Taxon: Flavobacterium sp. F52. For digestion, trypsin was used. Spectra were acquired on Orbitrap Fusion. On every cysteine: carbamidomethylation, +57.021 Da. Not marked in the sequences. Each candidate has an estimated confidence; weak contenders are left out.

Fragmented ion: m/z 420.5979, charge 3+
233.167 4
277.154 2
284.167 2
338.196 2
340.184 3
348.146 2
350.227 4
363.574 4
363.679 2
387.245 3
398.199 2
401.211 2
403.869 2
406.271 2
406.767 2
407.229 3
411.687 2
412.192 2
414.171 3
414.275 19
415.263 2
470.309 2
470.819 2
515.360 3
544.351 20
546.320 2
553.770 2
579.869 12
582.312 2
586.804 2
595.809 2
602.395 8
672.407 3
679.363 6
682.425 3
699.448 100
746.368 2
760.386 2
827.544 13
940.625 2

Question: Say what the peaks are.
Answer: {"y4+": 515.360, "y5+": 602.395, "y6+": 699.448, "y6++": 350.227, "y7+": 827.544, "y7++": 414.275, "y8+": 940.625, "y8++": 470.819, "y9++": 544.351, "y10++": 579.869, "y6-NH3+": 682.425}

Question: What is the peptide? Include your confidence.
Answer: TAFIKPSVIKR (99%)

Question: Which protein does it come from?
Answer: Small ribosomal subunit protein bS21 (rpsU, A0A444W0Y1, Flavobacterium anhuiense), residues 36 to 46.